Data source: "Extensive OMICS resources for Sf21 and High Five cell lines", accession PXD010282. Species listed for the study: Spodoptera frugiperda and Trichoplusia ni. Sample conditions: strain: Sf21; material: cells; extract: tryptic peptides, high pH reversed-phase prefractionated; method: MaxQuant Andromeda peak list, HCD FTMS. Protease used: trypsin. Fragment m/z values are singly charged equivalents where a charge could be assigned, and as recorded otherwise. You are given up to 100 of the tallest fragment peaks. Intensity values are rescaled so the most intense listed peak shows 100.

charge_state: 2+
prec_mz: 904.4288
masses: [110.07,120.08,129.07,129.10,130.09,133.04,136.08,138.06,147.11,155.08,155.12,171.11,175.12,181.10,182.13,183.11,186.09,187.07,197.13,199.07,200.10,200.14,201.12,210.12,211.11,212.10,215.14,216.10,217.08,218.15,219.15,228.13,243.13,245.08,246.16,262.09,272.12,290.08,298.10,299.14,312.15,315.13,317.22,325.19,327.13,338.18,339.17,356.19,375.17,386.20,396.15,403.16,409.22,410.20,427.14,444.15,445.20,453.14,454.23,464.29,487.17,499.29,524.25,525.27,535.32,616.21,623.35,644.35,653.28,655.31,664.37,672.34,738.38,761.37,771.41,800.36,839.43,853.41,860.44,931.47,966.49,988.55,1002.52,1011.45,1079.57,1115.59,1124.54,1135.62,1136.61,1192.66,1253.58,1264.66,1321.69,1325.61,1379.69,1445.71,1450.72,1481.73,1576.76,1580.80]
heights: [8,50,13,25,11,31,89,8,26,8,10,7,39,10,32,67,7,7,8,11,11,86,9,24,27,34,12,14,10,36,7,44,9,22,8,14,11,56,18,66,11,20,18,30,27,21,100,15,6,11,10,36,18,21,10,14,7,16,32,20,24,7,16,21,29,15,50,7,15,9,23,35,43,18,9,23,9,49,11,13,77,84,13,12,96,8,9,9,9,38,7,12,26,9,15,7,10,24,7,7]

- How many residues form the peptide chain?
  14 residues in total.

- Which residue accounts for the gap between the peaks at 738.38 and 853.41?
  The two peaks differ by 115.03; this matches aspartate (D), residue mass 115.03.

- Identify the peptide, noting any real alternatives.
  YYC(+57.02)EILLDDTLYAR - near certain

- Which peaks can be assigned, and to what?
    133.04 imm(C(cam))
  136.08 imm(Y)
  175.12 y1
  246.16 y2
  299.14 a2
  327.13 b2
  403.16 int. C(+57.02)EI
  409.22 y3
  445.20 int. LDDT
  453.14 int. YC(+57.02)E
  487.17 b3
  616.21 b4
  623.35 y5
  738.38 y6
  853.41 y7
  966.49 y8
  1079.57 y9
  1192.66 y10
  1321.69 y11
  1481.73 y12

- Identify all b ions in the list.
  b2, b3 and b4.

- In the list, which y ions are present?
  y1, y2, y3, y5, y6, y7, y8, y9, y10, y11 and y12.

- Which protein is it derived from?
  SFRICE_019030 (SFRICE_019030, A0A2H1VR60, Spodoptera frugiperda), residues 563 to 576; it is shared, with other genes numbering 2.